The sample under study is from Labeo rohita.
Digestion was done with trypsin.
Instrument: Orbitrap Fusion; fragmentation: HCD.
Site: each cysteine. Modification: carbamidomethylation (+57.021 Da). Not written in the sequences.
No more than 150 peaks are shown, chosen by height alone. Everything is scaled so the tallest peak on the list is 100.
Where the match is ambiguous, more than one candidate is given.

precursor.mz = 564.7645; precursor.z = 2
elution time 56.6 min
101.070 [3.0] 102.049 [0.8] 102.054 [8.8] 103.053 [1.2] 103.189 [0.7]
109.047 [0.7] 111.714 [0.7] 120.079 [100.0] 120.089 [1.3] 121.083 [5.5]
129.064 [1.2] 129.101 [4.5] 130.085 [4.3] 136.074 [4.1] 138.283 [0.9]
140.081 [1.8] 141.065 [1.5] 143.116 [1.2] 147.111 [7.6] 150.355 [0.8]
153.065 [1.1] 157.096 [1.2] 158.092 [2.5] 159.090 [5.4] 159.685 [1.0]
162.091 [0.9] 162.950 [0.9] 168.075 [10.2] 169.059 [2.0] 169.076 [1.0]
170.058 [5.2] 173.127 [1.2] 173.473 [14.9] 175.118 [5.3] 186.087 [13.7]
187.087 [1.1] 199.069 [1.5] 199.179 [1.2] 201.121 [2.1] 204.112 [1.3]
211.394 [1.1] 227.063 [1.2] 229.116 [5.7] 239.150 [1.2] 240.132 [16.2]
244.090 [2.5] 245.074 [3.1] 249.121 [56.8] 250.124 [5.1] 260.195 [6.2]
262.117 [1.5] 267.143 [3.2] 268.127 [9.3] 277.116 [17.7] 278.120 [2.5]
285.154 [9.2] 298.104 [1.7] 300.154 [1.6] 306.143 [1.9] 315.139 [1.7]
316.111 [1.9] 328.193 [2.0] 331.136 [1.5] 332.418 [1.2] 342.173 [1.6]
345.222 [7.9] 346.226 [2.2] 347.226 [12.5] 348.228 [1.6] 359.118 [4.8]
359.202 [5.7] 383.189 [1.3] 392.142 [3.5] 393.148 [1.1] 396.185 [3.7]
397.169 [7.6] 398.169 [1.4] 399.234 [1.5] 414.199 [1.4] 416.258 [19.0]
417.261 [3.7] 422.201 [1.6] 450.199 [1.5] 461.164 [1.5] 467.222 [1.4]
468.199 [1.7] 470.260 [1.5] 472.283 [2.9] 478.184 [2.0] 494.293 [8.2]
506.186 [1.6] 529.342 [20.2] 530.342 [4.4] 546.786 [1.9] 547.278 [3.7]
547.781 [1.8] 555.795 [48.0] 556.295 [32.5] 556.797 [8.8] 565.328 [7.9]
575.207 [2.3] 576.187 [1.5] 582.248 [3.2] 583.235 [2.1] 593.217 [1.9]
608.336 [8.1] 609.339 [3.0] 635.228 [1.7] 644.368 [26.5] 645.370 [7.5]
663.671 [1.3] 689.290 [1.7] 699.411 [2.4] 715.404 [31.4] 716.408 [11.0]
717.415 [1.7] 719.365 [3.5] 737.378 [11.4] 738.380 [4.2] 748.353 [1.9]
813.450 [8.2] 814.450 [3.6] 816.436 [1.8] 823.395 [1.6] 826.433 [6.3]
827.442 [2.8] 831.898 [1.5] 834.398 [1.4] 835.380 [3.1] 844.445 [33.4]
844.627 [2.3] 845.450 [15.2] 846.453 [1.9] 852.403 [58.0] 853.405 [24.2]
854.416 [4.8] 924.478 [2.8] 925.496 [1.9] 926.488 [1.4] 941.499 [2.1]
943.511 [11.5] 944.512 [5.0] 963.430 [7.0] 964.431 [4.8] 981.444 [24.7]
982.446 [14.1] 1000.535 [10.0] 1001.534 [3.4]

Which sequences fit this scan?
FEDENFSLK (99%)

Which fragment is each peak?
102.054  imm(E)
120.079  imm(F)
121.083  imm(F) M+1
129.101  y1-H2O
130.085  y1-NH3
147.111  y1
173.127  internal SL-CO
201.121  internal SL
227.063  internal ED-H2O
244.090  internal EN
245.074  internal ED
249.121  a2
250.124  a2 M+1
260.195  y2
262.117  internal NF
277.116  b2
278.120  b2 M+1
347.226  y3
348.228  y3 M+1
359.118  internal DEN
392.142  b3
393.148  b3 M+1
494.293  y4
506.186  internal DENF
608.336  y5
609.339  y5 M+1
635.228  b5
719.365  y6-H2O
737.378  y6
738.380  y6 M+1
834.398  y7-H2O
835.380  y7-NH3
852.403  y7
853.405  y7 M+1
854.416  y7 M+2
963.430  y8-H2O
964.431  y8-H2O M+1
981.444  y8
982.446  y8 M+1
Another precursor seems to contribute: QGVEADIAGLR, charge 2, m/z 564.80; its peaks: y1 175.118, b2 186.087, b3 285.154, y3 345.222, y4 416.258, y5 529.342, y6 644.368, y7 715.404, y8 844.445, y9 943.511, y10 1000.535